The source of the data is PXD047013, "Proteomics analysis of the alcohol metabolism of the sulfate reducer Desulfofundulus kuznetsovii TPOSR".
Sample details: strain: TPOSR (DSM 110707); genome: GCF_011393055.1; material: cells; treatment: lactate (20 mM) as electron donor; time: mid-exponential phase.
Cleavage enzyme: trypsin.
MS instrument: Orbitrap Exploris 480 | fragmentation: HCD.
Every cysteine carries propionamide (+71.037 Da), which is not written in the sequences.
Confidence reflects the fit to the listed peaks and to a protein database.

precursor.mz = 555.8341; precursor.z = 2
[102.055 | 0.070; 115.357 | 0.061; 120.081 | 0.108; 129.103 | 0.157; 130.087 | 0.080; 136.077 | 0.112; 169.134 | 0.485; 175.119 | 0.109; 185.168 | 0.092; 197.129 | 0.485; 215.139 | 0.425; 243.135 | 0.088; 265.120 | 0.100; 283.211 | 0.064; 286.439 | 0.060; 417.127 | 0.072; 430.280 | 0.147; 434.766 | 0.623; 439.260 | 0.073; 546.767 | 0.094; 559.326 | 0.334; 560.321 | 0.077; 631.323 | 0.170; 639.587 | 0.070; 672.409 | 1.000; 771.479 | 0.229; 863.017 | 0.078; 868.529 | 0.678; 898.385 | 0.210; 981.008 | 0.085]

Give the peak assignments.
175.119	y1 +R
430.280	y4 +ALA
559.326	y5 +E
672.409	y6 +L
771.479	y7 +V
868.529	y8 +P
434.766	y8²⁺
243.135	b2 +EI
439.260	b4 +PV
102.055	a1
215.139	a2
169.134	int. PV-CO
197.129	int. PV

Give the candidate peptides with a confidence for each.
EIPVLEALAR
Match probability: 99%
Also possible: -

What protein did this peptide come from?
ATP-dependent DNA helicase (SAMN02745219_02421, A0A1M6IUB1, Desulfofundulus thermosubterraneus), residues 431 to 440.

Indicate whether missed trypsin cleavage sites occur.
None present.

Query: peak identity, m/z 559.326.
m/z 559.326 corresponds to y5, i.e. the last 5 residues (EALAR), charge 1+.